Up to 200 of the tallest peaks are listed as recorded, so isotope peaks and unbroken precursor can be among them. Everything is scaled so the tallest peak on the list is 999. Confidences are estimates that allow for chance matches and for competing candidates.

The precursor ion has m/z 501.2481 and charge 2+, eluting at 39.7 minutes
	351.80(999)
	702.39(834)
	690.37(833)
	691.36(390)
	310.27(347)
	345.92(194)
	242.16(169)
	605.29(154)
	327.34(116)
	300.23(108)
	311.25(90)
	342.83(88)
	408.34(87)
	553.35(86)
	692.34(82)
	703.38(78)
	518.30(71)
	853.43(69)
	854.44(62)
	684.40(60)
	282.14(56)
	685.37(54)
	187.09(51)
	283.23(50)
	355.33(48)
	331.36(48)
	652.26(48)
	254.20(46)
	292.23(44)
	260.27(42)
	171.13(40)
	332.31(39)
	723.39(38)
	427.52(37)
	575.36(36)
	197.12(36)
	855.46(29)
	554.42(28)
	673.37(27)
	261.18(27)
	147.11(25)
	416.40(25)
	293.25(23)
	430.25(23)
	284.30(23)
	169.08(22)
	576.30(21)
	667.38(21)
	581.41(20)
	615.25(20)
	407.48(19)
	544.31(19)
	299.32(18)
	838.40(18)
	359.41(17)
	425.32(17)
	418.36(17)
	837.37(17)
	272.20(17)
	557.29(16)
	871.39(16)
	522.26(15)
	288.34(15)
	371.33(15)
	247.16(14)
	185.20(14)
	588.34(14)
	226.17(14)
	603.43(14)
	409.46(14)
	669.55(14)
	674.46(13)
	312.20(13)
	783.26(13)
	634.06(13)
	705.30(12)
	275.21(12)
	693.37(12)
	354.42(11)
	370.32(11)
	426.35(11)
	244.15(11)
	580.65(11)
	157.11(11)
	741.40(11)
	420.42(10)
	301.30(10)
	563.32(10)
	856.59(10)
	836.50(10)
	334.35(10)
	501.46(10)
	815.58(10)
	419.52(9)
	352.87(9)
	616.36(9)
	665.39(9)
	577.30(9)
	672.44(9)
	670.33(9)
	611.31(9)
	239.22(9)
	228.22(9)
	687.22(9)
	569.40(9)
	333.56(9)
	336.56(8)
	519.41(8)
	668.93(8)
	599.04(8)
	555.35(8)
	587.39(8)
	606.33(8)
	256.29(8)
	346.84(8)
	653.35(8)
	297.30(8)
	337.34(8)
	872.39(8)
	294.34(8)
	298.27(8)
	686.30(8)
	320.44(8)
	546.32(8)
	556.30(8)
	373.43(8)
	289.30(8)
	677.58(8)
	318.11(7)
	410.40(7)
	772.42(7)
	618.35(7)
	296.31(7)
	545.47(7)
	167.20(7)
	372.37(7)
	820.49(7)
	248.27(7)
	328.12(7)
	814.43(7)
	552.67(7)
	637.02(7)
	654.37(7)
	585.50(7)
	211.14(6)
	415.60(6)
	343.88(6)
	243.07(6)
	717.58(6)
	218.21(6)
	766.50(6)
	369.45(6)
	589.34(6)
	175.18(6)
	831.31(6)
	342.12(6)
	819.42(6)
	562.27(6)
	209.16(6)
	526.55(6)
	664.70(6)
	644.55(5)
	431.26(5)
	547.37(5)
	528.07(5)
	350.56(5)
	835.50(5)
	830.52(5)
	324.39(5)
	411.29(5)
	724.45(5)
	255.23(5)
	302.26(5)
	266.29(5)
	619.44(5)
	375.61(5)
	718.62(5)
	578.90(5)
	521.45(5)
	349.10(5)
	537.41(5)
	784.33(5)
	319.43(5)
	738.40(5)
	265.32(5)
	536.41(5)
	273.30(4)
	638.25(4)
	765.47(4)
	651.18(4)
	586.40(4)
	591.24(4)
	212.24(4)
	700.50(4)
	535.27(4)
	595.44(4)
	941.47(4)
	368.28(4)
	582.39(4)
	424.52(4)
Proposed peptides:
1. EGLPSDAANK [0.99]
Molecular formula: C41H68N12O17 | Calculated monoisotopic mass: 1000.4825 Da | Precursor mass error: -0.9 ppm | Backbone bonds with an ion: 6 of 9 | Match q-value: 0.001
Marked peaks:
147.11	y1
169.08	b2-H2O
187.09	b2
261.18	y2
282.14	b3-H2O
300.23	b3
342.83	y7-H2O^2+
351.80	y7^2+
408.34	y8^2+
518.30	y5
519.41	y5 iso1
605.29	y6
606.33	y6 iso1
652.26	b7-H2O
653.35	b7-H2O iso1
684.40	y7-H2O
702.39	y7
703.38	y7 iso1
723.39	b8-H2O
724.45	b8-H2O iso1

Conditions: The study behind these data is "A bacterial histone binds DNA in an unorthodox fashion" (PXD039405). The sample: organism: Bdellovibrio bacteriovorus; material: cells; extract: sucrose gradient top fraction (soluble cytosolic proteins); method: LTQ Orbitrap Velos, CID, 120 min stepped gradient. Enzymatic digestion was performed using trypsin. How were the ions fragmented? By CID. The fragment scans are low resolution (about ±0.5 m/z).